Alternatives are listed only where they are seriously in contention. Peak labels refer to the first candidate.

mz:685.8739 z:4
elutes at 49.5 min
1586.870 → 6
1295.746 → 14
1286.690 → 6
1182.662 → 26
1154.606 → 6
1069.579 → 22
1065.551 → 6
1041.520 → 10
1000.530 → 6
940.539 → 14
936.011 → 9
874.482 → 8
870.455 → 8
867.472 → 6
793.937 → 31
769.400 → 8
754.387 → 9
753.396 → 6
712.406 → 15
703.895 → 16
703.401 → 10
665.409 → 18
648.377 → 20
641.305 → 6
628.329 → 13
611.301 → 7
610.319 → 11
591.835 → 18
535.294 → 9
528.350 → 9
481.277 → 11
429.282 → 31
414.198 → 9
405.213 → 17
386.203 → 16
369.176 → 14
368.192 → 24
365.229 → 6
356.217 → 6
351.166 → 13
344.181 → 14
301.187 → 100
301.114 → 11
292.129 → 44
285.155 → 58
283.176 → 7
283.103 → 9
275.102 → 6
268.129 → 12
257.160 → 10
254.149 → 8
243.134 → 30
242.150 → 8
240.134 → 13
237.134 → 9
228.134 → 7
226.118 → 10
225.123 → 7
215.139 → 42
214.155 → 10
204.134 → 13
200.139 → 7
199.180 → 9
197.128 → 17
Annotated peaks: 301.19: y(3); 285.16: b(3); 292.13: internal YQ; 215.14: internal IT; 793.94: y(13)++; 429.28: y(4); 243.13: internal IE; 1182.66: y(10); 368.19: b(4)-H2O; 1069.58: y(9); 648.38: y(11)++; 665.41: y(6); 591.84: y(10)++; 405.21: internal IYQ; 197.13: internal IT-H2O; 703.90: y(12)-NH3++; 386.20: b(4); 712.41: y(12)++; 369.18: b(4)-NH3; 344.18: internal TIE; 940.54: y(8); 1295.75: y(11); 204.13: y(2); 628.33: b(6); 268.13: b(3)-NH3; 481.28: b(5)-H2O; 301.11: internal EGN; 610.32: b(6)-H2O; 257.16: a(3); 214.16: internal QI-CO; 703.40: y(12)-H2O++; 1041.52: b(10); 283.10: internal EGN-H2O; 535.29: y(9)++; 528.35: y(5); 237.13: internal HV; 936.01: y(16)++; 414.20: internal LEGN; 870.46: b(8); 242.15: internal QI; 283.18: y(3)-H2O; 200.14: internal NI-CO; 225.12: internal IE-H2O; 611.30: b(6)-NH3; 228.13: internal NI; 365.23: internal HVK; 1154.61: b(11); 1586.87: y(13); 356.22: internal IEL; 1000.53: y(17)++
Peptide call: NGITIELEGNIYQIIEFQHVKPGK - confident, 99%
Modified residues: none
Monoisotopic mass: 2739.4596 Da
Matched intensity: 88%
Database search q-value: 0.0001
Protein's organism: Roseburia intestinalis
Precursor neutral mass: 2739.466 Da
Order not fixed by the main ion series: N1-I3, I5-E6, G9-N10, F17-Q18, G23-K24

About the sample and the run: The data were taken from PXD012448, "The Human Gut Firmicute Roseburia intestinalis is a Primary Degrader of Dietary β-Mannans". Origin (species): Roseburia intestinalis L1-82. Conditions of this sample: strain: L1-82; genome: PRJNA30005; medium: YCFA with 0.5% glucose; time: mid-exponential phase. The proteins had been digested by trypsin. Data were collected with HCD fragmentation on Q Exactive.